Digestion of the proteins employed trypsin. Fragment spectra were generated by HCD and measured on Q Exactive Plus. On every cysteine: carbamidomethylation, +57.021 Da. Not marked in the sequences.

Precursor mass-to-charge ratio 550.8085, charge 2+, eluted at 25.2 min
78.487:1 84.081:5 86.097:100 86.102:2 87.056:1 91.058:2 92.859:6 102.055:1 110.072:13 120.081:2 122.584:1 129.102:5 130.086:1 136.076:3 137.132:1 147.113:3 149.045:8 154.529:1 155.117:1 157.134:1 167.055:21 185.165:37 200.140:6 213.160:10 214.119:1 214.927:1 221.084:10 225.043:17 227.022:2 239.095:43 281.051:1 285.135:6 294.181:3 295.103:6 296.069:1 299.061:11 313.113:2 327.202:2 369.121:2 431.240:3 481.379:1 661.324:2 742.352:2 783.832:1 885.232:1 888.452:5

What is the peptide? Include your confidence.
- IVNLTEHFK	secure

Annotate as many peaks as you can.
immonium K-NH3 84.08
immonium L/I 86.10
immonium N 87.06
immonium E 102.06
immonium H 110.07
immonium F 120.08
y1-H2O 129.10
y1-NH3 130.09
y1 147.11
a2 185.17
b2 213.16
VN internal 214.12
HF internal 285.14
y2 294.18
b3 327.20
y3 431.24
y5 661.32
y7 888.45

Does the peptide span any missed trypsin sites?
Missed cleavages: none.

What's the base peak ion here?
Ion: immonium L/I. m/z: 86.097. Corresponds to the immonium ion of leucine or isoleucine.

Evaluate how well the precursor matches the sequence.
-0.1 ppm, based on a calculated m/z of 550.8086.

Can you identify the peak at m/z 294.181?
m/z 294.181: y2, the last 2 residues (FK), charge 1+.